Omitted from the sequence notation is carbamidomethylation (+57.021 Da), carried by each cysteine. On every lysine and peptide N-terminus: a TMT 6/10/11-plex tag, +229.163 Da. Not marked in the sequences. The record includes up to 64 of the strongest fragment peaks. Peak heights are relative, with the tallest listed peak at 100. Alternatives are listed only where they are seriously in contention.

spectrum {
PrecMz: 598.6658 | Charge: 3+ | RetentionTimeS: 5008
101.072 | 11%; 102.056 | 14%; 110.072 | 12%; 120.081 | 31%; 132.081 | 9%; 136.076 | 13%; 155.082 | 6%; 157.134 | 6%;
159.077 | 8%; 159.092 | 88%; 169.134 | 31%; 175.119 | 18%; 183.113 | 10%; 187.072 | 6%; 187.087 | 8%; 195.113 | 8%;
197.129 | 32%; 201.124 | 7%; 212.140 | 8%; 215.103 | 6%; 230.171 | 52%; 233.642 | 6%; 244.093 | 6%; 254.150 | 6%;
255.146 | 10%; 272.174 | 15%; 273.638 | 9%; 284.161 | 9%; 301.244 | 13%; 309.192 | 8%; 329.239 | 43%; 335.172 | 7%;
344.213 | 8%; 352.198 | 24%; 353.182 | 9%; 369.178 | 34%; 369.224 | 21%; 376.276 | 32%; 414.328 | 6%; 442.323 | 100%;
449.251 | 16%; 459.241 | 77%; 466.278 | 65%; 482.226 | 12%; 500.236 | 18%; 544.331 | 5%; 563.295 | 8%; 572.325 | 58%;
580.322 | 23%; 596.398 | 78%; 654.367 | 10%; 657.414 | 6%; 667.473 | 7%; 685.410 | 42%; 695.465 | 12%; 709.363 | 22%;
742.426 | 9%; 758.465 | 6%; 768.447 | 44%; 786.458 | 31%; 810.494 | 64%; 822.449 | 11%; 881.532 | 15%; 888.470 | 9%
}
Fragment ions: 102.056 imm E | 159.092 imm W | 175.119 y1 | 195.113 int(PP) | 230.171 intact tag | 233.642 y4(2+) | 244.093 int(EN) | 255.146 y2-NH3 | 272.174 y2 | 344.213 b1 | 352.198 y3-NH3 | 369.224 y3 | 449.251 y4-NH3 | 459.241 b2 | 466.278 y4 | 544.331 a3 | 563.295 y5-NH3 | 572.325 b3 | 580.322 y5 | 657.414 a4 | 685.410 b4 | 709.363 y6 | 758.465 a5 | 768.447 b5-H2O | 786.458 b5 | 822.449 y7
Peptide matches:
- NDLLTWIENPPPR (firm)
Elemental formula: C79[13C]4H129N20[15N]O23
Calculated monoisotopic mass: 1792.9675 Da
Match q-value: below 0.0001
Stretches of unproven order: none

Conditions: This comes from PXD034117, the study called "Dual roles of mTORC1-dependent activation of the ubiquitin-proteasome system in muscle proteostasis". The sample was prepared from Mus musculus. The protein sample was treated with trypsin for digestion. Recorded on Q Exactive HF.